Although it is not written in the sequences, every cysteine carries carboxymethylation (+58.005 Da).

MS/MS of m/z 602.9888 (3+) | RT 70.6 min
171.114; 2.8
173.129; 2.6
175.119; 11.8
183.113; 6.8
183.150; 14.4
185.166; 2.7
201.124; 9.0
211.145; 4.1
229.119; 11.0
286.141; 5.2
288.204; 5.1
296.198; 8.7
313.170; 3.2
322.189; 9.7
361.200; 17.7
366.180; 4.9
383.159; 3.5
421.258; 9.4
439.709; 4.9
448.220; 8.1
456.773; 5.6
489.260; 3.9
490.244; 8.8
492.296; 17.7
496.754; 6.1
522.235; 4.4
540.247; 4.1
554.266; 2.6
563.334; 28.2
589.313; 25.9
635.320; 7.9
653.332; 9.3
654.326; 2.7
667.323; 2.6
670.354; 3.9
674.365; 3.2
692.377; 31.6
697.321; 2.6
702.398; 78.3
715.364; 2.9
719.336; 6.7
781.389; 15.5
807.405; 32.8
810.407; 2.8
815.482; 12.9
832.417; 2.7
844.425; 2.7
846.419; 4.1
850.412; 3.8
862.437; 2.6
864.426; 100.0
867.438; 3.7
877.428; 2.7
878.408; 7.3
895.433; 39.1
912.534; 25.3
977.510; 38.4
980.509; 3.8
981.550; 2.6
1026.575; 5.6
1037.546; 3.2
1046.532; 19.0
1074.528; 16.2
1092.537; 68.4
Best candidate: VEHSSLQNPILVEWR
Posterior probability: 99%
Chemical formula: C81H127N23O24 | Backbone bonds with an ion: 12 of 14 | Observed mass: 1805.945 Da | Stretches of unproven order: V1-E2
Peak assignments: y(1) (175.119); a(2) (201.124); b(2) (229.119); y(2) (361.200); b(3) (366.180); b(8)-NH3^2+ (439.709); b(8)^2+ (448.220); y(7)^2+ (456.773); y(3) (490.244); b(5)-H2O (522.235); b(5) (540.247); y(4) (589.313); b(6)-H2O (635.320); b(6) (653.332); y(5) (702.398); b(7) (781.389); y(6) (815.482); a(8) (867.438); b(8)-H2O (877.428); b(8)-NH3 (878.408); b(8) (895.433); y(7) (912.534); y(8) (1026.575)

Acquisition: The sample was obtained from Sus scrofa. Digestion protease: trypsin. These spectra were measured on Orbitrap Fusion.